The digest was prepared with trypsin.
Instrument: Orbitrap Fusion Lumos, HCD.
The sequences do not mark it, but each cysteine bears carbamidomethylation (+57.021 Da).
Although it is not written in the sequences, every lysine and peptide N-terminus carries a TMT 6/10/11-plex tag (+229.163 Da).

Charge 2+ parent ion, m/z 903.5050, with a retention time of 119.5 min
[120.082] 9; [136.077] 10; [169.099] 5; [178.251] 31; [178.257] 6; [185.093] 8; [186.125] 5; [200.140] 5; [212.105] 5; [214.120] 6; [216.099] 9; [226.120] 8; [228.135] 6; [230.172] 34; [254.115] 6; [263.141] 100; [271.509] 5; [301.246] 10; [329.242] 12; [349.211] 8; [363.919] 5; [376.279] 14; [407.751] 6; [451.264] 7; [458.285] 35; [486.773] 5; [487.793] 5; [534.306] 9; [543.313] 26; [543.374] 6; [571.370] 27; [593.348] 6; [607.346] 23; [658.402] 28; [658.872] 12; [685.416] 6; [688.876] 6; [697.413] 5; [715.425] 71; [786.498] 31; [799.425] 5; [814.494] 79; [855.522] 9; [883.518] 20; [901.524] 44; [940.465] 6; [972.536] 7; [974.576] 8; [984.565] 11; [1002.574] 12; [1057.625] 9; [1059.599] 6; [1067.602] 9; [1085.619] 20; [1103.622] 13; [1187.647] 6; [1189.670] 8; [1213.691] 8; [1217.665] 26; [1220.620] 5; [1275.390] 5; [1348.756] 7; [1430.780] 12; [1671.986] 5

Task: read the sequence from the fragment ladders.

The neutral mass is 1804.995 Da for the 2+ precursor at m/z 903.5050.

From a start of one proton (1.007), the b ions read from the N-terminal end:
b1 329.242: +328.235 = V with the terminal +229.16
b2 458.285: +129.043 = E
b3 571.370: +113.085 = L/I
b4 658.402: +87.032 = S
b5 715.425: +57.023 = G
b6 814.494: +99.069 = V
b7 901.524: +87.030 = S
b8 1002.574: +101.050 = T
b9 1103.622: +101.048 = T
b10 1217.665: +114.043 = N
b12 1430.780: +213.115 = possibly G + R, or N + V
Between the last b ion and the whole peptide (MH+ - H2O): 357.21 = an unresolved gap

These singly charged ions give only part of the sequence: VELSGVSTTN<213.115><357.21>. Read L as L or I.

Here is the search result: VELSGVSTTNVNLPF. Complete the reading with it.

213.115 = VN (calculated 213.111)
357.21 = LPF (calculated 357.205)
Total: 1804.977 Da calculated, 1804.995 Da from the precursor.

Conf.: secure
Fragment annotation: 120.082 is Imm-F, 186.125 is internal NV-CO, 200.140 is internal NL-CO, 214.120 is internal NV, 216.099 is internal TN, 228.135 is internal NL, 230.172 is cleaved tag, 263.141 is y2, 301.246 is a1, 329.242 is b1, 458.285 is b2, 543.374 is a3, 571.370 is b3, 658.402 is b4, 697.413 is b5-H2O, 715.425 is b5, 786.498 is a6, 814.494 is b6, 883.518 is b7-H2O, 901.524 is b7, 974.576 is a8, 984.565 is b8-H2O, 1002.574 is b8, 1085.619 is b9-H2O, 1103.622 is b9, 1189.670 is a10, 1217.665 is b10, 1430.780 is b12